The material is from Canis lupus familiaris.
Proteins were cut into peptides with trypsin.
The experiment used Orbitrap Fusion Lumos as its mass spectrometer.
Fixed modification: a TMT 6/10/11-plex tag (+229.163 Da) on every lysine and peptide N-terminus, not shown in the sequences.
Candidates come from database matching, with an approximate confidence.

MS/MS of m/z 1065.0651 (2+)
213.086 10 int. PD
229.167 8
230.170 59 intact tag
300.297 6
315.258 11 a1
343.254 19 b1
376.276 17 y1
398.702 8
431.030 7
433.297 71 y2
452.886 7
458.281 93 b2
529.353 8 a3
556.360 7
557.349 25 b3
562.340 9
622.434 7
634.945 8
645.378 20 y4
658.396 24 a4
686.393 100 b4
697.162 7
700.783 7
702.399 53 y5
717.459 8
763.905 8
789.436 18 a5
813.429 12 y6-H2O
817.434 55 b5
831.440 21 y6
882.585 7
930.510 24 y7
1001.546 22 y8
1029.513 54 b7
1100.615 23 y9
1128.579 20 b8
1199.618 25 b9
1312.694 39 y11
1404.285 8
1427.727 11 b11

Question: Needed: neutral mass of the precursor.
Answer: M = (m/z − 1.00728) × 2 = 2128.116 Da.

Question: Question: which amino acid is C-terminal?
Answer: The residue is lysine (K).

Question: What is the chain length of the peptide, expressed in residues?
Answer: Peptide length = 16 residues.

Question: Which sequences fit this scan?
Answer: LDVEMPDVAVEGPDGK
How sure: very strong

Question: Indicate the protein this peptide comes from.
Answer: AHNAK nucleoprotein (AHNAK, A0A8C0MJ24), residues 2601 to 2616.